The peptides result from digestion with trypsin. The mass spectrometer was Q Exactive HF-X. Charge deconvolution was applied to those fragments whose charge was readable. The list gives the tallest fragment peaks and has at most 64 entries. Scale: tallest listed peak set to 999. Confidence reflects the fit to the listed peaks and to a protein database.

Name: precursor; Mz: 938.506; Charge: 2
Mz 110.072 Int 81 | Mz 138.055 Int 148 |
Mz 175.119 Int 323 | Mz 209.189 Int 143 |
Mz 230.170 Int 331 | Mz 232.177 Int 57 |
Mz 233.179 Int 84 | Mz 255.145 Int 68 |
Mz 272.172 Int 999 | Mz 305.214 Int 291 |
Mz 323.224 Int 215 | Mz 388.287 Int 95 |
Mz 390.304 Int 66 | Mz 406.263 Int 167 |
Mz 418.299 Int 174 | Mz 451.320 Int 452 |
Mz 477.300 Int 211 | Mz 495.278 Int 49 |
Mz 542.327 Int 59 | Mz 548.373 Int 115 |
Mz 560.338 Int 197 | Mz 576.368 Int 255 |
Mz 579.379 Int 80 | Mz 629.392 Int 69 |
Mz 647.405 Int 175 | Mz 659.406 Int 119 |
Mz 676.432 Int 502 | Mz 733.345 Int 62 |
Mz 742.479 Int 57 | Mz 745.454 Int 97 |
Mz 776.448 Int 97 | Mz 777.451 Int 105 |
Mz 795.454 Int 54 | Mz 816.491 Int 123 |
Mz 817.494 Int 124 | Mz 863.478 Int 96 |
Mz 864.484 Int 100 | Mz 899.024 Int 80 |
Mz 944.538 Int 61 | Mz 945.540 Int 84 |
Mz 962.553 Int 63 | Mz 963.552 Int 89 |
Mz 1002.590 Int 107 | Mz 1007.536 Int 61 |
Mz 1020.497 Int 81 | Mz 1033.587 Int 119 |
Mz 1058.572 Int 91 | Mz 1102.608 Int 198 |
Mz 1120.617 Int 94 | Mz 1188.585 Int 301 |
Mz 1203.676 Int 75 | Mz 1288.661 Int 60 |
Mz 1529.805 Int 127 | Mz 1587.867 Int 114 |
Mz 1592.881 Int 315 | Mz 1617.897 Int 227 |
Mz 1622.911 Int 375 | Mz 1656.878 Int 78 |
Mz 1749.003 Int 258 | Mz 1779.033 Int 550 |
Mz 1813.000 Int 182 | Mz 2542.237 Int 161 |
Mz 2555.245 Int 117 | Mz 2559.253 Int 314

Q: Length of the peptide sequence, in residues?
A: It has 12 residues.

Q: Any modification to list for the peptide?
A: Modified: yes (a TMTpro tag on the N-terminus, phosphorylation on S9 and a TMTpro tag on K12).

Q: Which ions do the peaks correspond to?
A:
m/z 451.320: y1 +K[+304.2071]
m/z 579.379: y2 +Q
m/z 676.432: y3 +P
m/z 406.263: b1 +[+304.2071]-T
m/z 477.300: b2 +A
m/z 576.368: b3 +V
m/z 647.405: b4 +A
m/z 776.448: b5 +E
m/z 863.478: b6 +S
m/z 962.553: b7 +V
m/z 1033.587: b8 +A
m/z 659.406: y3-NH3
m/z 745.454: y4-H3PO4
m/z 816.491: y5-H3PO4
m/z 1002.590: y7-H3PO4
m/z 629.392: b4-H2O
m/z 944.538: b7-H2O
m/z 1102.608: b9-H3PO4
m/z 548.373: a3
m/z 305.214: intact tag
m/z 817.494: y5-H3PO4 isotope
m/z 864.484: b6 isotope

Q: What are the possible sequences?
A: [+304.2071]-TAVAESVAS[+79.9663]PQK[+304.2071], 99%

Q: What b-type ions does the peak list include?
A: b1, b2, b3, b4, b5, b6, b7 and b8.

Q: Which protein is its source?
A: TP53-binding protein 1 (TP53BP1, Q12888), residues 1020 to 1031.

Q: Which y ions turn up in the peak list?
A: y1, y2 and y3.

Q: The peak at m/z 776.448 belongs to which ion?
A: The peak at m/z 776.448 is b5: the first 5 residues (TAVAE), charge 1+.